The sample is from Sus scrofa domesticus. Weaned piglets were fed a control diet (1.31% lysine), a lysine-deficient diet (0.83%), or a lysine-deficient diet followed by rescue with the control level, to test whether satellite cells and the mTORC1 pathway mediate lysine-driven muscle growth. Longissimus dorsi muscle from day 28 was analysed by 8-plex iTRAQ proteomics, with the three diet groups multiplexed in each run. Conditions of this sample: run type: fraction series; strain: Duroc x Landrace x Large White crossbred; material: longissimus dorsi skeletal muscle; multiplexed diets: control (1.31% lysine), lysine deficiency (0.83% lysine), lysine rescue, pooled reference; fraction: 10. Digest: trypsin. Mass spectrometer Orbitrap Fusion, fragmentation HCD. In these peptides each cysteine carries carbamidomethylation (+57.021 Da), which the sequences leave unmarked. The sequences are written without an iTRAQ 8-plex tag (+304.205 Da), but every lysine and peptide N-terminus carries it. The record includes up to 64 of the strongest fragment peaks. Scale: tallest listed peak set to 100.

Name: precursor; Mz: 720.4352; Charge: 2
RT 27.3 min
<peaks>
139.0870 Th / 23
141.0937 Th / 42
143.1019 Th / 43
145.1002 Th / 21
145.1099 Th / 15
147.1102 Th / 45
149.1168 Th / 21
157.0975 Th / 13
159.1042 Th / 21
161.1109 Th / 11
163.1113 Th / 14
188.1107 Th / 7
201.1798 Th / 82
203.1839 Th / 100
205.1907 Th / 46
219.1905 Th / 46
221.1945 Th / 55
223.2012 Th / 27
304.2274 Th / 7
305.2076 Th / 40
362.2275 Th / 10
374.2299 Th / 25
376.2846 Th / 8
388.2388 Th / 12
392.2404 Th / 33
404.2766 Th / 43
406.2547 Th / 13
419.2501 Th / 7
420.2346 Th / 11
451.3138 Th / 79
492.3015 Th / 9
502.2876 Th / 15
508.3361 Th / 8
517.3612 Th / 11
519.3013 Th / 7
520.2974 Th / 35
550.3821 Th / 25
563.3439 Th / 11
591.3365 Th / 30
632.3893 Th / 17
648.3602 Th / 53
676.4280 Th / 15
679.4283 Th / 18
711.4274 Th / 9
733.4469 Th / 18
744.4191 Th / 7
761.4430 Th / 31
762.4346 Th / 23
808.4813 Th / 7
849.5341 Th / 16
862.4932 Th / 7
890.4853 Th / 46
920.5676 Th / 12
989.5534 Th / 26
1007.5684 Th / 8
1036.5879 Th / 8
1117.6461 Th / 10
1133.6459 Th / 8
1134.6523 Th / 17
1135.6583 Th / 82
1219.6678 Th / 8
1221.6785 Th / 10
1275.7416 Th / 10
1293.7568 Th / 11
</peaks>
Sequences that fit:
1. SQAGIEVK (confidence 0.99)
Modifications: only the fixed ones
Calculated monoisotopic mass: 1438.8605 Da
Precursor mass error: -3.2 ppm
Share of listed intensity explained: 31%
Backbone bonds with an ion: 7 of 7
Precursor neutral mass: 1438.856 Da
Fragment matches:
y1 +K: 451.3138
y2 +V: 550.3821
y3 +E: 679.4283
y5 +GI: 849.5341
y6 +A: 920.5676
b1 +S: 392.2404
b2 +Q: 520.2974
b3 +A: 591.3365
b4 +G: 648.3602
b5 +I: 761.4430
b6 +E: 890.4853
b7 +V: 989.5534
b2-H2O: 502.2876
b5-NH3: 744.4191
a2: 492.3015
a3: 563.3439
a5: 733.4469
a6: 862.4932
precursor-H2O 2+: 711.4274